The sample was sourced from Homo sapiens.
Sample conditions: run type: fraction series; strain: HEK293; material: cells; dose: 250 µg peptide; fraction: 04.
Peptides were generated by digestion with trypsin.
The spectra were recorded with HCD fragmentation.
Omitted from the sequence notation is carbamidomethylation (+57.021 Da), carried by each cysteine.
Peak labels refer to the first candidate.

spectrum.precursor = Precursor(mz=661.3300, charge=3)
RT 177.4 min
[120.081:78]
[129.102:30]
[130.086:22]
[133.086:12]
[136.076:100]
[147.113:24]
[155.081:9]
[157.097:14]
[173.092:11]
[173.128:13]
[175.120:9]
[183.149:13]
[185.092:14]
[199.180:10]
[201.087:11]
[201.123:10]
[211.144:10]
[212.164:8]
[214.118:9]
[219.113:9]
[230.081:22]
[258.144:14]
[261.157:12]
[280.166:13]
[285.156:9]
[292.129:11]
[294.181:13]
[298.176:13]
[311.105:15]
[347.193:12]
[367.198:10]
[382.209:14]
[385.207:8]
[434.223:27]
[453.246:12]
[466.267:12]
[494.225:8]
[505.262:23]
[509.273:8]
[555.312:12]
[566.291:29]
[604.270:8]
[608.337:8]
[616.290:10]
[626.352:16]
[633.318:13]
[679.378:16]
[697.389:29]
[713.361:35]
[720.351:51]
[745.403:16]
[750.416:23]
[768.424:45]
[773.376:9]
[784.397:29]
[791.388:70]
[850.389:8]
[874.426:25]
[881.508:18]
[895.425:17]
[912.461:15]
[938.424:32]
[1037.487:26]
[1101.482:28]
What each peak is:
y1 +K 147.113
y3 +AE 347.193
y4 +S 434.223
y5 +A 505.262
y6 +Q 633.318
y7 +S 720.351
y8 +A 791.388
y9 +M(+15.99) 938.424
y10 +Y 1101.482
b2 +SP 185.092
b3 +I 298.176
b4 +S 385.207
b6 +VA 555.312
b7 +A 626.352
b8 +A 697.389
b9 +A 768.424
b10 +I 881.508
y1-H2O 129.102
y1-NH3 130.086
y2-H2O 258.144
y6-NH3 616.290
y8-H2O 773.376
y9-CH4SO 874.426
y10-CH4SO 1037.487
b3-H2O 280.166
b4-H2O 367.198
b5-H2O 466.267
b7-H2O 608.337
b8-H2O 679.378
b9-H2O 750.416
a2 157.097
internal-AE-CO 173.092
internal-IS-CO 173.128
internal-PI-CO 183.149
internal-AE 201.087
internal-IS 201.123
internal-PI 211.144
internal-AAA 214.118
internal-AAAA 285.156
internal-YM(+15.99) 311.105
Y immonium 136.076
Call: SPISVAAAAIYM(+15.99)ASQASAEK - very high
PTMs: oxidation on M12; Precursor error: -7.3 ppm; Matched intensity: 69%; Bond coverage: 16 of 19; Taxon: Homo sapiens; Measured neutral mass: 1980.968 Da; Residues whose order the peaks leave open: S1-P2, V5-A6, A18-E19